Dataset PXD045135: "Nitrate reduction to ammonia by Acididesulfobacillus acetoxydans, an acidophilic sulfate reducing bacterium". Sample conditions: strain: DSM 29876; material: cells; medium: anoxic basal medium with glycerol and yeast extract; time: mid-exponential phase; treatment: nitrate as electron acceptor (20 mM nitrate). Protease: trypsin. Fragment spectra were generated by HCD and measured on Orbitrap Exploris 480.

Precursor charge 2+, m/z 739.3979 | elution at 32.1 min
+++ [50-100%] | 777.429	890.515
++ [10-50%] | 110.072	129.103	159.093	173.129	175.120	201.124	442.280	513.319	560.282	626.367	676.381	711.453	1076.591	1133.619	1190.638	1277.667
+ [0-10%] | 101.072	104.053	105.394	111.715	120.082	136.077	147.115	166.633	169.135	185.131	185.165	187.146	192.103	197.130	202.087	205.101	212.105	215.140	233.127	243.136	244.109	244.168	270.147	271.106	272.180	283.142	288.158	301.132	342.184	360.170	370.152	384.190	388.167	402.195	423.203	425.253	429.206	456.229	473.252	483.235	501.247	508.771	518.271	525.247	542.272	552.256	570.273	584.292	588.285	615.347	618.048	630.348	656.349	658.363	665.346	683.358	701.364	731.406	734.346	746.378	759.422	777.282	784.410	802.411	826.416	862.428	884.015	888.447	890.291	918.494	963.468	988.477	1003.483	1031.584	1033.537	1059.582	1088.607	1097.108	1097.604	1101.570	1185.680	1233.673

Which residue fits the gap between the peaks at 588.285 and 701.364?
The difference is 113.079, which corresponds to leucine or isoleucine (L/I), residue mass 113.084.

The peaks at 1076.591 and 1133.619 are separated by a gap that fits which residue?
The two peaks differ by 57.028; this matches glycine (G), residue mass 57.021.

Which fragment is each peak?
175.12 is y1+ | 442.28 is y4+ | 513.32 is y5+ | 676.38 is y6+ | 777.43 is y7+ | 890.52 is y8+ | 1076.59 is y9+ | 1133.62 is y10+ | 1190.64 is y11+ | 1277.67 is y12+ | 201.12 is b2+ | 288.16 is b3+ | 402.20 is b5+ | 588.29 is b6+ | 701.36 is b7+ | 802.41 is b8+ | 425.25 is y4-NH3+ | 759.42 is y7-H2O+ | 1059.58 is y9-NH3+ | 270.15 is b3-H2O+ | 384.19 is b5-H2O+ | 570.27 is b6-H2O+ | 683.36 is b7-H2O+ | 784.41 is b8-H2O+ | 173.13 is a2+ | 560.28 is a6+ | 169.14 is internal PV-CO | 187.15 is internal LT-CO | 197.13 is internal PV | 215.14 is internal LT | 244.11 is internal GW | 301.13 is internal GGW | 388.17 is internal SGGW | 136.08 is imm Y | 159.09 is imm W

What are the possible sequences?
SLSGGWLTYAPVAR [firm]
Likely also present: TMQEKLAGELLDAANNAGGSVK/3 at m/z 739.72, with 147.12 is y1+ | 746.38 is y8+ | 988.48 is b9+ | 1003.48 is y11+ | 1101.57 is b10+